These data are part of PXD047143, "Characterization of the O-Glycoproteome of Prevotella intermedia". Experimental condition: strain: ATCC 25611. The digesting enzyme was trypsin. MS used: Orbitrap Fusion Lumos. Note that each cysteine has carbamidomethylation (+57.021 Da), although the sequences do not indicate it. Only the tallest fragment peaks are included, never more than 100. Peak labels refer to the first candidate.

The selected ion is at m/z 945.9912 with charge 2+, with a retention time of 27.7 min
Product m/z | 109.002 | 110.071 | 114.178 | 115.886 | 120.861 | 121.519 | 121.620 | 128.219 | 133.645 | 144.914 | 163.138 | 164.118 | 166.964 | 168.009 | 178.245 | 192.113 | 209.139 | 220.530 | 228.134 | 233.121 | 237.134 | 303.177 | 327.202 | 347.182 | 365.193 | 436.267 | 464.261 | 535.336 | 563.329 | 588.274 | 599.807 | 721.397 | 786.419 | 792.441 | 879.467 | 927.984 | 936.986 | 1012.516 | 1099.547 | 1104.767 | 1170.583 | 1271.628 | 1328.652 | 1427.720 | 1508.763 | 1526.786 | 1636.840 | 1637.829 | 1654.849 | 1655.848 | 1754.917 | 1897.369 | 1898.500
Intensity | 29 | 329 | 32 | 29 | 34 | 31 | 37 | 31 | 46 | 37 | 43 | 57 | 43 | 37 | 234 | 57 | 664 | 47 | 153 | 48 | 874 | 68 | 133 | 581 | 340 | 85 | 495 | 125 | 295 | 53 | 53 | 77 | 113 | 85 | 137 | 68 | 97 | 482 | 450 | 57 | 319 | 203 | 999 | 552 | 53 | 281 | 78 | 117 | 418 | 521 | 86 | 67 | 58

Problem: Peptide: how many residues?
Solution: Number of residues: 19.

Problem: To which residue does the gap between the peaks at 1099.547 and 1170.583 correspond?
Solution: The two peaks differ by 71.036; this matches alanine (A), residue mass 71.037.

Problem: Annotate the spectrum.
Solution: [(303.177, "y2"), (786.419, "y8"), (1012.516, "y10"), (1099.547, "y11"), (1170.583, "y12"), (1271.628, "y13"), (1328.652, "y14"), (1427.720, "y15"), (1526.786, "y16"), (1654.849, "y17"), (237.134, "b2"), (365.193, "b3"), (464.261, "b4"), (563.329, "b5"), (721.397, "b7"), (792.441, "b8"), (879.467, "b9"), (1636.840, "y17-H2O"), (1637.829, "y17-NH3"), (347.182, "b3-H2O"), (209.139, "a2"), (436.267, "a4"), (535.336, "a5"), (936.986, "precursor-H2O++"), (228.134, "internal VQ"), (327.202, "internal VQV"), (110.071, "immonium H"), (1655.848, "y17 M+1")]

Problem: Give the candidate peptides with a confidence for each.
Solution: HVQVVGTASPEGGAALNQR 99%

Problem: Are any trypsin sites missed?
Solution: The peptide contains none.

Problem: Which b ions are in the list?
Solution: b2, b3, b4, b5, b7, b8 and b9.

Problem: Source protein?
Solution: OmpA family protein (CTM50_12445, A0A2D3NE96), residues 306 to 324 (not unique: other genes encoding it, 7).